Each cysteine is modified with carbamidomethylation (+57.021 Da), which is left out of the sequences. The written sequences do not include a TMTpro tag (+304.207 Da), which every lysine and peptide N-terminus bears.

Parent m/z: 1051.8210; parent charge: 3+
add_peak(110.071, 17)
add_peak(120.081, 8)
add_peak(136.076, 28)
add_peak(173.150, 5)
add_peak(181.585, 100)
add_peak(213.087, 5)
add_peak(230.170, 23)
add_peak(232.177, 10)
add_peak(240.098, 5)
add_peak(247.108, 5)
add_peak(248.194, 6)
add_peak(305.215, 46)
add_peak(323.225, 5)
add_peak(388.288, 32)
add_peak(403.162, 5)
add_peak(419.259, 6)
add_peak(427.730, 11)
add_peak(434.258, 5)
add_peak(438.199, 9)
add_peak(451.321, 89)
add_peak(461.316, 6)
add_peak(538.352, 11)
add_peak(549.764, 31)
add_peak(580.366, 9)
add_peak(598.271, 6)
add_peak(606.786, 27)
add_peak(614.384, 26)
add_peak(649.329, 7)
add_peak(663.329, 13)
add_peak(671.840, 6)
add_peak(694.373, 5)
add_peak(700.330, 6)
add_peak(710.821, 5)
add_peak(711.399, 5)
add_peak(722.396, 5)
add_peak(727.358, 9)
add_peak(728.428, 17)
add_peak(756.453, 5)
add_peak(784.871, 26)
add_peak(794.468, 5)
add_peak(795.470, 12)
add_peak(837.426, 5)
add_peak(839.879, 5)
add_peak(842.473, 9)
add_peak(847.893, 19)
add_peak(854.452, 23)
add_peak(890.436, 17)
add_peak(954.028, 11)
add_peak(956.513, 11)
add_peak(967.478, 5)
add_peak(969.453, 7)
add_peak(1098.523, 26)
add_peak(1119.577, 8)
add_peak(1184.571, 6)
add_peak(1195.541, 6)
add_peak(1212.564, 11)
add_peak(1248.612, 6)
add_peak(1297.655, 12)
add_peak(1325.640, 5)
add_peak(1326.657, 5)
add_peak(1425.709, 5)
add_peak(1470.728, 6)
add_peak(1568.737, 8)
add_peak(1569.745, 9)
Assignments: y1 +K at 451.321 | y2 +Y at 614.384 | y3 +N at 728.428 | y4 +N at 842.473 | y5 +N at 956.513 | y6 +Y at 1119.577 | y7 +E at 1248.612 | b1 +R at 461.316 | b4 +MFD at 854.452 | b4++ at 427.730 | b6 +ED at 1098.523 | b6++ at 549.764 | b7 +N at 1212.564 | b7++ at 606.786 | b8 +L at 1325.640 | b8++ at 663.329 | b9++ +Q at 727.358 | b10 +D at 1568.737 | b10++ at 784.871 | y3-NH3 at 711.399 | b3-NH3 at 722.396 | b4-NH3 at 837.426 | b7-NH3 at 1195.541 | b7-NH3++ at 598.271 | b12-H3PO4++ at 847.893 | a7 at 1184.571 | a8 at 1297.655 | immonium F at 120.081 | immonium Y at 136.076 | whole tag at 305.215 | b10 iso1 at 1569.745
Candidates:
- RMFDEDNLQDGS[Phospho]IEYNNNYK	very strong, 99%
Modified residues: phosphorylation on S12 | Chemical formula: C120[13C]14H204N31[15N]4O48PS | Mass error: +0.1 ppm | Matched intensity: 58% | Bonds covered: 14 of 19 | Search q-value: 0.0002 | Organism: Plasmodium falciparum

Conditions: The sample was sourced from Plasmodium falciparum 3D7. Sample details: strain: 3D7; material: schizonts; treatment: compound 2 for 2 h then washout for 15 min; extract: phosphopeptides (SMOAC TiO2 and Fe-NTA), high pH reversed-phase fraction; tmt mix: PKG-GFP control, pkg T695A and pkg T695E lines (rapamycin treated), 3 biological x 2 technical replicates; fraction: 4. Protease for the digest: trypsin. Acquisition details: instrument Orbitrap Eclipse, fragmentation HCD.